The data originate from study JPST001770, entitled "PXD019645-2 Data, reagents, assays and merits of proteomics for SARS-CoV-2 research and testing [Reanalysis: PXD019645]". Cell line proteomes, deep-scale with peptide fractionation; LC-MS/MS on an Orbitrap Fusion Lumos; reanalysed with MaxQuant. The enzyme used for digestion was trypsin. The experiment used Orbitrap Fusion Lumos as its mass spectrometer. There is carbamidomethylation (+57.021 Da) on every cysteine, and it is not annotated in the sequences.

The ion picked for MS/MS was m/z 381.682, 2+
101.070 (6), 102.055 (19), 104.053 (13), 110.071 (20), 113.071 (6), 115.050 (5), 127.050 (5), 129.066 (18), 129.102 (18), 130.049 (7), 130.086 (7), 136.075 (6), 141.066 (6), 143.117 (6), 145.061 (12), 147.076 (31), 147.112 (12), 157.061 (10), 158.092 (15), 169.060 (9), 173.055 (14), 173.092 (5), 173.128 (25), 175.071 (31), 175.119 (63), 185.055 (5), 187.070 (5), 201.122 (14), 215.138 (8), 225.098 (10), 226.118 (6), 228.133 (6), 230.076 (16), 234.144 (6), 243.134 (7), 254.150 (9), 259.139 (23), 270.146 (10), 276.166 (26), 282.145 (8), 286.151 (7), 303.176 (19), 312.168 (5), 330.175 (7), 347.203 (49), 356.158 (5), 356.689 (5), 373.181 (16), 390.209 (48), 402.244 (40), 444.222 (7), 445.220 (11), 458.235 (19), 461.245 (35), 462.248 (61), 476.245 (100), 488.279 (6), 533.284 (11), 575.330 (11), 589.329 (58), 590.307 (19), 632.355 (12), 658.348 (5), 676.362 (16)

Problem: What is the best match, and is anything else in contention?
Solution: DGGMVQR
Conf.: 99%

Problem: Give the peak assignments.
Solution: 175.119 -> y_1, 303.176 -> y_2, 402.244 -> y_3, 533.284 -> y_4, 590.307 -> y_5, 173.055 -> b_2, 230.076 -> b_3, 158.092 -> y_1-NH3, 286.151 -> y_2-NH3, 145.061 -> a_2, 101.070 -> imm. Q, 104.053 -> imm. M

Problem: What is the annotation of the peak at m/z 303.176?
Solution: The identity of the m/z 303.176 peak is y_2: the last 2 residues (QR), charge 1+.

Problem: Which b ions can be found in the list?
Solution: b2 and b3.

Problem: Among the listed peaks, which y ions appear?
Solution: y1, y2, y3, y4 and y5.

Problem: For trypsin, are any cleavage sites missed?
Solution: Count: 0.